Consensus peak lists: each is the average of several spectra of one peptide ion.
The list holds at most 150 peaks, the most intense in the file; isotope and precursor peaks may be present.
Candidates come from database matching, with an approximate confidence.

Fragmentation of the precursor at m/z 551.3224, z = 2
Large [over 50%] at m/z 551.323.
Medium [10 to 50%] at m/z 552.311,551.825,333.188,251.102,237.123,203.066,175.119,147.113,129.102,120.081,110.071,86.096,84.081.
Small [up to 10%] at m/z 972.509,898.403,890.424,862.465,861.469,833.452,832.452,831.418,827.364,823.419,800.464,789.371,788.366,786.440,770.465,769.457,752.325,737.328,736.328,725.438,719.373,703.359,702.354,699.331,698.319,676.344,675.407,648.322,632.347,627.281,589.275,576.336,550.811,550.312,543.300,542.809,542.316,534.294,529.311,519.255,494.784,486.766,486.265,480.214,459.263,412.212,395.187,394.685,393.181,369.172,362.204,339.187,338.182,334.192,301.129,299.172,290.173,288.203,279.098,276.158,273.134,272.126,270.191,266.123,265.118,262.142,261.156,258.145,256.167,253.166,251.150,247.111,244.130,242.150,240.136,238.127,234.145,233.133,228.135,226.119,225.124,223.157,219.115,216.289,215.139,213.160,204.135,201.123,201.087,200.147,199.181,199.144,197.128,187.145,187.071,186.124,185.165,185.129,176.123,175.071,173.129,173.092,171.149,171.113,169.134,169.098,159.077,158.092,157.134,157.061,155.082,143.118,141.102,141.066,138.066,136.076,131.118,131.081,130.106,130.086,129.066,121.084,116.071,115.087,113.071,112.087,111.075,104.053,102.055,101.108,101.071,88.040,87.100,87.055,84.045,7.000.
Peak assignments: 551.323 is precursor++, 86.096 is imm L/I, 551.825 is precursor++ iso1, 175.119 is y1, 333.188 is y3, 769.457 is b7, 253.166 is b2-NH3, 158.092 is y1-NH3, 832.452 is y8, 486.265 is y9-NH3++, 112.087 is imm R-NH3, 270.191 is b2, 542.316 is precursor-H2O++, 87.100 is imm L/I iso1, 770.465 is b7 iso1, 719.373 is y7, 334.192 is y3 iso1, 519.255 is y5, 542.809 is precursor-NH3++, 88.040 is imm D, 176.123 is y1 iso1, 494.784 is y9++, 486.766 is y9-NH3++ iso1, 833.452 is y8 iso1
Match: LRLTVADSAR - near certain, 99%
Theoretical neutral mass: 1100.6302 Da; Explained intensity: 38%; Cleavages seen: 6 of 9; Species: Escherichia coli; Order not fixed by the main ion series: T4-V5, A6-D7, S8-A9

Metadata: The sample was taken from Escherichia coli. Ion dissociation was performed by HCD.